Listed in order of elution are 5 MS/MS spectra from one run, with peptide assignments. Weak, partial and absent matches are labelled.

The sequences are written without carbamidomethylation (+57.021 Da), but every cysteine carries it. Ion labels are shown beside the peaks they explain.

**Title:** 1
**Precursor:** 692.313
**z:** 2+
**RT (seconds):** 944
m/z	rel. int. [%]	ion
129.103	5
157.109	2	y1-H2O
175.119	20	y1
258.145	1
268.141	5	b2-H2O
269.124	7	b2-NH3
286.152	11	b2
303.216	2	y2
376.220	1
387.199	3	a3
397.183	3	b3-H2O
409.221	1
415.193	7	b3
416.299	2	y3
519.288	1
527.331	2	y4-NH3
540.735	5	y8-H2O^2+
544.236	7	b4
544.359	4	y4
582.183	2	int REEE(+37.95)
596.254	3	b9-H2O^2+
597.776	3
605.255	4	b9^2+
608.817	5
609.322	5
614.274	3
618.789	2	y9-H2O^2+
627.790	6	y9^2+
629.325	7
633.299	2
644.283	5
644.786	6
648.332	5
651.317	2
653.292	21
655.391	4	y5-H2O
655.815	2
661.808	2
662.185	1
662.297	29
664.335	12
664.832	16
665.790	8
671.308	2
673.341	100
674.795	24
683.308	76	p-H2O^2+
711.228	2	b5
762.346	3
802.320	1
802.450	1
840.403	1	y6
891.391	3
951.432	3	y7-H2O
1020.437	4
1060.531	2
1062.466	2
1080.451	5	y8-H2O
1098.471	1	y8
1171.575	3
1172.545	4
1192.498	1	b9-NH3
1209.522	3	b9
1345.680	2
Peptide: EREEEEQLKR with a calcium ion in place of two protons (+37.947 Da) (unlocalised) - strong
Protein: Gap junction alpha-3 protein (GJA3, Q9Y6H8)

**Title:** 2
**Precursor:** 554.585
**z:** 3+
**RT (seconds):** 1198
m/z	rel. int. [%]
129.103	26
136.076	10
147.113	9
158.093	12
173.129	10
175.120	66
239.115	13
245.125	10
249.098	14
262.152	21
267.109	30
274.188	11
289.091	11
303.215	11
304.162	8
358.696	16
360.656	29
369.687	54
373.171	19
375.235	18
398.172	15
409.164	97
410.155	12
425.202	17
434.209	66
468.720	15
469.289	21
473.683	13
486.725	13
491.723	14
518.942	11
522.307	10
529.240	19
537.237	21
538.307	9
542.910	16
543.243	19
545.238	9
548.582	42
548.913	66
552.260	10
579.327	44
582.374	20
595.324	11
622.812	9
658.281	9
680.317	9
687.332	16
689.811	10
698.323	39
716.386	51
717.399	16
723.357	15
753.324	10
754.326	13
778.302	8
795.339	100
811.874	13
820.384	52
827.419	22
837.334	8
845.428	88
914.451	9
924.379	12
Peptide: no peptide assigned

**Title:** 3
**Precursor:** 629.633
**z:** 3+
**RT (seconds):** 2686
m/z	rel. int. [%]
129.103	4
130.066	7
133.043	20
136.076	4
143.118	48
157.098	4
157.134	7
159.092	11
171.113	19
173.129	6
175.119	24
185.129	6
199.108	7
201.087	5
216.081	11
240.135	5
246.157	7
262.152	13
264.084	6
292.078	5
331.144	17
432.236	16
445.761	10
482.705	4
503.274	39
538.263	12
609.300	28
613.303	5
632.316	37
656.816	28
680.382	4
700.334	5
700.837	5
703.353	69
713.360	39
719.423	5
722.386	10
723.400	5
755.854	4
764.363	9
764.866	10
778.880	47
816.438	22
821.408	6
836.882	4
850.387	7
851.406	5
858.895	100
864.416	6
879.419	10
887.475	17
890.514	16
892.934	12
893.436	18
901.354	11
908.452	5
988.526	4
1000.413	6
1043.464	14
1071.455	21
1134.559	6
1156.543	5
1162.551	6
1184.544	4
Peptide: no confident match

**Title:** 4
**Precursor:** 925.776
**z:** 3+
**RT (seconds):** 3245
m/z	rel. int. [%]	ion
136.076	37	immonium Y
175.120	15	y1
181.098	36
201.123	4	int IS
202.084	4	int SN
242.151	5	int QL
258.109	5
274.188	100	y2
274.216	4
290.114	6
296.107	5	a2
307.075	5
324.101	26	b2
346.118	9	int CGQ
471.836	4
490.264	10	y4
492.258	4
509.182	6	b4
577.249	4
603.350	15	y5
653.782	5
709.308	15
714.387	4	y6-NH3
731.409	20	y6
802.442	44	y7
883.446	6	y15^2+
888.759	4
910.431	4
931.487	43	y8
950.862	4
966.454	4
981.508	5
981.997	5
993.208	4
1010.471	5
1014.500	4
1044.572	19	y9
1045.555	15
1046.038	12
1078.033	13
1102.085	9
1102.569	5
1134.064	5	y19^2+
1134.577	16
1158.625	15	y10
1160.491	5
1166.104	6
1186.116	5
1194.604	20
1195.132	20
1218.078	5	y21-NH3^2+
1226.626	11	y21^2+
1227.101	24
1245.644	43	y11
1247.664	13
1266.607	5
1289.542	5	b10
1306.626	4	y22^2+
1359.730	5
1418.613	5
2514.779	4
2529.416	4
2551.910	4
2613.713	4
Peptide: YCGQLQM(+15.99)IQEQISNLEAQITDVR with a sodium ion in place of a proton (+21.982 Da) (unlocalised) - strong
Protein: Keratin, type I cytoskeletal 9 (KRT9, P35527)

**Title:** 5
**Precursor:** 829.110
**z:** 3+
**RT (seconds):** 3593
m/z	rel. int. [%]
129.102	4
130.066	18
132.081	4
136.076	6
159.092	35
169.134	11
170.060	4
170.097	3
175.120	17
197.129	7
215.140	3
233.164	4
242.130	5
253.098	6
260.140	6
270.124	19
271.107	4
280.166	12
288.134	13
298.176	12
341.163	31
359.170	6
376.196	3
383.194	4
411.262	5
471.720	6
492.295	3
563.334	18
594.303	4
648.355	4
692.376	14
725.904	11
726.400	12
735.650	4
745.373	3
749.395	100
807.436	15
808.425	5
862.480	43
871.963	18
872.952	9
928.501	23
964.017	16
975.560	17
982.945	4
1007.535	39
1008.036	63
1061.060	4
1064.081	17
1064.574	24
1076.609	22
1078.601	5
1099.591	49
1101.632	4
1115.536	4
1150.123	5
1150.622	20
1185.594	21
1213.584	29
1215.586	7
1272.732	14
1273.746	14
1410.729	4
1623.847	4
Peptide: not identified

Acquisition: Source organism: Homo sapiens. The protease used was trypsin. Precursors were fragmented using HCD; instrument: Q Exactive.